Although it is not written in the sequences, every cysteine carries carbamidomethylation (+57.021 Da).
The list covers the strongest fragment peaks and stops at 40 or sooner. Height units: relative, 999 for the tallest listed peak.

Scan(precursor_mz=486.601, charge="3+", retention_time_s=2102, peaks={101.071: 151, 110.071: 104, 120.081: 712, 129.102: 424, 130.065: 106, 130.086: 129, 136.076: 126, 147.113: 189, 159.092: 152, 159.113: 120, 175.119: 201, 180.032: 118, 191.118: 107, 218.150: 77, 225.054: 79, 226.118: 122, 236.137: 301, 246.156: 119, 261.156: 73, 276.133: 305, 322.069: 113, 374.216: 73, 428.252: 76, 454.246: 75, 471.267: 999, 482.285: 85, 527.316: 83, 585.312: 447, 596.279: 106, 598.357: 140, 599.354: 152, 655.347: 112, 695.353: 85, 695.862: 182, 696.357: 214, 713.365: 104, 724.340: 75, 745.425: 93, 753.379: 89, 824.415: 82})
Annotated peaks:
101.071	immonium Q
120.081	immonium F
175.119	y1
226.118	internal-PQ
236.137	y4^2
246.156	y2
276.133	internal-FQ
374.216	y3
428.252	b4
454.246	y4-NH3
471.267	y4
527.316	b5
585.312	y5
598.357	b6
713.365	y6
745.425	b7
Sequence: IDKAVAFQNPQAR
Estimated confidence: 99%
Alternatives: none
Chemical formula: C64H104N20O19
Matched intensity: 56%
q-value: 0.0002
Source protein: Ubiquinol-cytochrome c reductase core protein 2 (UQCRC2, A0ABI7YQ76)
Residues: 160-172
Species: Felis catus
Observed mass: 1456.781 Da
Order not shown by the fragments: I1-A4

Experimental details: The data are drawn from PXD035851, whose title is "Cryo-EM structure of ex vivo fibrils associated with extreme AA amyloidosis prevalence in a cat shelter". The material is from Felis catus. Kidney amyloid fibrils extracted by collagenase digestion, Tris-EDTA homogenisation and water extraction; urea/DTT solubilised, alkylated, trypsin digested, C18 cleanup; nanoLC C18 70 min gradient, Q Exactive positive mode, top-10 HCD DDA. Protein cleavage by trypsin. Spectra were recorded on Q Exactive using HCD fragmentation.